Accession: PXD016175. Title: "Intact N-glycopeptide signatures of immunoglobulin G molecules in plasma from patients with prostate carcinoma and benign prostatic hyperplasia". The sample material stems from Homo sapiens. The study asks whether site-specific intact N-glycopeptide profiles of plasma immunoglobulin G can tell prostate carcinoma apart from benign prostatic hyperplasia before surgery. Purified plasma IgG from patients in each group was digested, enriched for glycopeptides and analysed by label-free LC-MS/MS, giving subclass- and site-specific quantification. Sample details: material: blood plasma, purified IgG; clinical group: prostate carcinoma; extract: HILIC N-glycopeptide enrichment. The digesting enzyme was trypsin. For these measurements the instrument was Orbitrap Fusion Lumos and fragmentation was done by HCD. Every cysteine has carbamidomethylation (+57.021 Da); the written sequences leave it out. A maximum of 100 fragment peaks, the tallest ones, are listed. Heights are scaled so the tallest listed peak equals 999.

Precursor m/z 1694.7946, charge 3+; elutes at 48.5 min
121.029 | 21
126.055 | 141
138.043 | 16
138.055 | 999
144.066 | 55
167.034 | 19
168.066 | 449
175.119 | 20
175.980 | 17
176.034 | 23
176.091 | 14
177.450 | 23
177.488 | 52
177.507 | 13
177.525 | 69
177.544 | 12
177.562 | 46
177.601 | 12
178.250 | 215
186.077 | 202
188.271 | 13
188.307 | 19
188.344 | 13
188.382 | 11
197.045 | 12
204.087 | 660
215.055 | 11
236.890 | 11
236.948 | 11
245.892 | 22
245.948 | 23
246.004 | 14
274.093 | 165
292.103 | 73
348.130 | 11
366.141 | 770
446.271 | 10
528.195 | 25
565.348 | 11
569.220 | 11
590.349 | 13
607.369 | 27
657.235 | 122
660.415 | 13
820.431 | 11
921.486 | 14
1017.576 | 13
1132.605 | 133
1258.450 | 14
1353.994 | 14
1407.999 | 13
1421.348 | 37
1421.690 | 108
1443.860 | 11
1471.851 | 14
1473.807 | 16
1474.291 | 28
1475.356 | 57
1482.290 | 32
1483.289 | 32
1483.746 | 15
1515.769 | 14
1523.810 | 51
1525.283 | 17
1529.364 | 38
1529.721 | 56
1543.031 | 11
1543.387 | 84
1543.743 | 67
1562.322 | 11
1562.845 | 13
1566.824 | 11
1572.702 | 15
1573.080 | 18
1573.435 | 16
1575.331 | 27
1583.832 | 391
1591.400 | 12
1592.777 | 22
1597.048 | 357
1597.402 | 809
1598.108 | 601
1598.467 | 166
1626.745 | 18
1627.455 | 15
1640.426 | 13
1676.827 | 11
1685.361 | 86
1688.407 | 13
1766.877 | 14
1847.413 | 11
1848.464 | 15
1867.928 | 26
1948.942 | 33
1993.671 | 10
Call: LSLHRPALEDLLLGSEAN[+2116.7564]LTCTLTGLR selected as M+2 (fairly high)
Calculated monoisotopic mass: 5079.3474 Da
Matched intensity: 53%
Bond coverage: 9 of 26
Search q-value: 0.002
Observed mass: 5081.362 Da (M+2 peak)
Order taken from the database: L1-R5, P6-E9, G14-L19, T22-L23, T24-L26
Peak identities: [(175.119, "y1"), (446.271, "y4"), (660.415, "y6"), (820.431, "y7"), (921.486, "y8"), (607.369, "b5"), (1017.576, "b9"), (1132.605, "b10"), (1471.851, "b13"), (590.349, "b5-NH3"), (1443.860, "a13"), (138.055, "oxonium HexNAc fragment"), (144.066, "oxonium HexNAc fragment"), (168.066, "oxonium HexNAc-2H2O"), (186.077, "oxonium HexNAc-H2O"), (204.087, "oxonium HexNAc"), (274.093, "oxonium NeuAc-H2O"), (292.103, "oxonium NeuAc"), (366.141, "oxonium HexHexNAc"), (528.195, "oxonium Hex2HexNAc"), (657.235, "oxonium HexHexNAcNeuAc"), (1482.290, "Y0^2+"), (1583.832, "Y1^2+"), (1685.361, "Y2^2+"), (1847.413, "Y4^2+")]